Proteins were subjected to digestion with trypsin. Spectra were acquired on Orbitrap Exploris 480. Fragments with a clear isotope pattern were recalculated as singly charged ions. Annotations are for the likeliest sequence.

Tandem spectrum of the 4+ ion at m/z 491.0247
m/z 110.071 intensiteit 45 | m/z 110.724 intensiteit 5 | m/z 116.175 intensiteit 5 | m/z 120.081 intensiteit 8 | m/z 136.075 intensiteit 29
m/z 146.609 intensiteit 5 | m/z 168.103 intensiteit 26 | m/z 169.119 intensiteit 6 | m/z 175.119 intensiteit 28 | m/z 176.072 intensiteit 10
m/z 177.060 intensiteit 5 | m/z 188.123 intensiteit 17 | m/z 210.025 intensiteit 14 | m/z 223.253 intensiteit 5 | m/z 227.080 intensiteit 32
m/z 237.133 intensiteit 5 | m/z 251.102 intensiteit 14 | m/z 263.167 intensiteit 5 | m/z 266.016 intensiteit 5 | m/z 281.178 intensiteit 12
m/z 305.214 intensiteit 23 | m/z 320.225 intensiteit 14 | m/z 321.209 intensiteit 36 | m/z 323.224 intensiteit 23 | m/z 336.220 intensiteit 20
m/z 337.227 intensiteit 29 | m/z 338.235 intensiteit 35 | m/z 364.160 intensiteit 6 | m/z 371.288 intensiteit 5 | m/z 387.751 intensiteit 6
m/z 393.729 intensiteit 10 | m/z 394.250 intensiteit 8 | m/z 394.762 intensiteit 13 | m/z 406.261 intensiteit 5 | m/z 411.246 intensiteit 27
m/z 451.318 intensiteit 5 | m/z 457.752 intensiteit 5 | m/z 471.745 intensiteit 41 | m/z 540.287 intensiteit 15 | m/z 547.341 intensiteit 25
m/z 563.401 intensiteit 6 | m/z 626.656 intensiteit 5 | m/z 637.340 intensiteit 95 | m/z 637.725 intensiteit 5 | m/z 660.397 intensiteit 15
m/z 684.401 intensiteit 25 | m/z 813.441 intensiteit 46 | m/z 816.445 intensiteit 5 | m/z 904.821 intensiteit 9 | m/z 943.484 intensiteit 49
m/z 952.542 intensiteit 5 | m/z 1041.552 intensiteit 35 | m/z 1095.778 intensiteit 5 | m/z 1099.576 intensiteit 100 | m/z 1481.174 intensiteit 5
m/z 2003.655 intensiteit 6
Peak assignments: 175.119 is y1 +R; 411.246 is y3 +HV; 540.287 is y4 +E; 637.340 is y5 +P; 547.341 is b2 +(+304.21)-EL; 684.401 is b3 +H; 813.441 is b4 +E; 471.745 is b5²⁺ +E; 1041.552 is b6 +V; 406.261 is a1; 364.160 is int(PEH); 110.071 is immonium H; 305.214 is whole tag
Best candidate: (+304.21)-ELHEEVGLLPEHVR [high]
Modifications: a TMTpro tag on the N-terminus
Precursor mass error: -0.3 ppm
Share of listed intensity explained: 40%
Cleavages seen: 9 of 13
Precursor neutral mass: 1960.070 Da
Order taken from the database: E1-L2, G7-L9, H12-V13